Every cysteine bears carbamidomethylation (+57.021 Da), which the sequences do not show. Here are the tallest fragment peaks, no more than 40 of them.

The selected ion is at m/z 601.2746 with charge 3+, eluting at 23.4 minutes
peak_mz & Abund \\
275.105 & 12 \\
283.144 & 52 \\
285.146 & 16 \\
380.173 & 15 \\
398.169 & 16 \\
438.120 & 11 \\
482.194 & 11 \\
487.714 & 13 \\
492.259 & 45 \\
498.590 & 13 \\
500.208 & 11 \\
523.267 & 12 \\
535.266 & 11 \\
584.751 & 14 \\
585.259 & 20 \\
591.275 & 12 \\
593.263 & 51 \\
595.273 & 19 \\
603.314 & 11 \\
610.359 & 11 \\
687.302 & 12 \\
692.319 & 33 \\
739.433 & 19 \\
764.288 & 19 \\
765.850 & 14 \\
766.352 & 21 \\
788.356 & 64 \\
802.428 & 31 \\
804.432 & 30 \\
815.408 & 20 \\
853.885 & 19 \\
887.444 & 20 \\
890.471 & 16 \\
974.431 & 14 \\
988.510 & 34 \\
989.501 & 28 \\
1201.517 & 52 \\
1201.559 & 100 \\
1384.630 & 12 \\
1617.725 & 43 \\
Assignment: PSSFGDDGFSNAKPYGR (85%)
Elemental formula: C79H112N22O27
Calculated monoisotopic mass: 1800.8067 Da
Matched intensity: 19%
Cleavages seen: 4 of 16
Species: Caulobacter vibrioides
Precursor neutral mass: 1800.802 Da
Order not shown by the fragments: P1-S2, G5-K13, P14-R17
Assigned peaks: 492.259 [y_4], 1617.725 [y_15], 692.319 [y_13++], 766.352 [y_14++ isotope], 595.273 [precursor-H2O+++], 765.850 [y_14++], 603.314 [y_5-NH3]

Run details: In terms of species, the sample is from Caulobacter vibrioides NA1000. The sample: strain: NA1000; medium: PYE. The sample was digested using trypsin. Which instrument? timsTOF Pro.